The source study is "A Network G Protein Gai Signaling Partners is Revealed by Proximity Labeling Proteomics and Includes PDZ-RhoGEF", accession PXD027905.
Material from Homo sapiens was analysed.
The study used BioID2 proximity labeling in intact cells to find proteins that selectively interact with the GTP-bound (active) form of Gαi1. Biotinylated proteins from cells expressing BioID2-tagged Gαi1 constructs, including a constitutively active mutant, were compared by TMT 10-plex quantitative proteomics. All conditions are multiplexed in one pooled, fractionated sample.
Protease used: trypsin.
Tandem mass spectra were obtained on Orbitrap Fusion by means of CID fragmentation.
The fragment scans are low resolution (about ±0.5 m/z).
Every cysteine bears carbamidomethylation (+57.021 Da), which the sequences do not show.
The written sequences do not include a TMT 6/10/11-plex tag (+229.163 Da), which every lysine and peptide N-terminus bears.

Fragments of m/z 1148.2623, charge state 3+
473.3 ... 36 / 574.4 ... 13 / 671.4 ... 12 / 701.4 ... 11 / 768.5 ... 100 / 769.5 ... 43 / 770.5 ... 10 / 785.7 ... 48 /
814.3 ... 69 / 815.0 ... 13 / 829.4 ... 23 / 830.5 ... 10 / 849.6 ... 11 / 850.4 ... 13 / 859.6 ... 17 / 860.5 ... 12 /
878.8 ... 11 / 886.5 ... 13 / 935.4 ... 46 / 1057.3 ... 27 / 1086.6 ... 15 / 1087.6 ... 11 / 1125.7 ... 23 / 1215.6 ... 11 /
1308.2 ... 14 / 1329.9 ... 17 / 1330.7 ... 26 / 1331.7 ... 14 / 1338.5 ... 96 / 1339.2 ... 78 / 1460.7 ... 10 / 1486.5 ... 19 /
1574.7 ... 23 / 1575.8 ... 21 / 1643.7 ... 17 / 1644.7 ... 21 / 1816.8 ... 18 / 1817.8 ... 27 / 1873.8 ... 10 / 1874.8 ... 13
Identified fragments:
mz,ion
473.3,y2 +PK
574.4,y3 +T
671.4,y4 +P
768.5,y5 +P
1125.7,y6 +K
785.7,y10^2
814.3,y11^2 +G
878.8,y12^2 +E
935.4,y13^2 +L
1057.3,y15^2 +ED
701.4,b4
829.4,b5 +Q
886.5,b6 +G
1086.6,b8 +AE
1215.6,b9 +E
1330.7,b10 +D
1574.7,b12 +ED
1816.8,b14 +LE
1873.8,b15 +G
1338.5,b20^2
769.5,y5+i
830.5,b5+i
1087.6,b8+i
1331.7,b10+i
1575.8,b12+i
1874.8,b15+i
Candidate sequences:
1. EQTLQGAEEDEDLEGPPSYKPPTPK: 0.99
Calculated monoisotopic mass: 3441.7760 Da
Mass error: -3.2 ppm
Bonds covered: 15 of 24
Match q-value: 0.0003
Protein's organism: Homo sapiens
Precursor neutral mass: 3441.765 Da
Order not fixed by the main ion series: E1-L4, A7-E8, E11-D12, P16-Y19, P24-K25